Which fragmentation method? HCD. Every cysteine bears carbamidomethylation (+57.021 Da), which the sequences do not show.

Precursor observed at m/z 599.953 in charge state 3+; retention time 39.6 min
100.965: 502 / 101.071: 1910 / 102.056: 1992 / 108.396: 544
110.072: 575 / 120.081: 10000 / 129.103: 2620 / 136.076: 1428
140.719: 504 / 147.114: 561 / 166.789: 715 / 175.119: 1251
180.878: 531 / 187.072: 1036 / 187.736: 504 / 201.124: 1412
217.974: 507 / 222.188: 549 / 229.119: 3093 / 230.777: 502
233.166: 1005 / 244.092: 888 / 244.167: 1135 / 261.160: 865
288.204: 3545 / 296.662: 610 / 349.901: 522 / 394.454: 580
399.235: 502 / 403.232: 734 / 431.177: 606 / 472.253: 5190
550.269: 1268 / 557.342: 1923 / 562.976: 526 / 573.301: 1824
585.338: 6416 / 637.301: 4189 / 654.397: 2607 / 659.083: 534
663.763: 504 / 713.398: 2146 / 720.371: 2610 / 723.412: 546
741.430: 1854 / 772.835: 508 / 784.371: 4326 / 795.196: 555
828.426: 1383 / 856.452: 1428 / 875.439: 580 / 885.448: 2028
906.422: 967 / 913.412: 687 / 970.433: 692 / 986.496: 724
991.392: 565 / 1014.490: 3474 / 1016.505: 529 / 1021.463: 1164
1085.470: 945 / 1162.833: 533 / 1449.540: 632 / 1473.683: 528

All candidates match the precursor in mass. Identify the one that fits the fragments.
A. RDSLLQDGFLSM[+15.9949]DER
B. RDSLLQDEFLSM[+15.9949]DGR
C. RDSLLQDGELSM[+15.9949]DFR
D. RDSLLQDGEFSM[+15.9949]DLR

The peptide is RDSLLQDGEFSM[+15.9949]DLR (D).

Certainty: 0.99
Fragment assignments:
* 120.081 = F immonium
* 585.338 = b5
* 472.253 = b4
* 784.371 = y6
* 637.301 = y5
* 288.204 = y2
* 1014.490 = b9
* 229.119 = int(DL)
* 720.371 = y6-CH4SO
* 713.398 = b6
* 885.448 = b8
* 102.056 = E immonium
* 557.342 = a5
* 101.071 = Q immonium
* 573.301 = y5-CH4SO
* 201.124 = int(SL)
* 828.426 = b7
* 550.269 = y4
* 175.119 = y1
* 1021.463 = y9-CH4SO
* 187.072 = int(GE)
* 1085.470 = y9
* 244.092 = int(QD)
* 403.232 = y3
* 986.496 = a9
* 970.433 = y8
* 913.412 = y7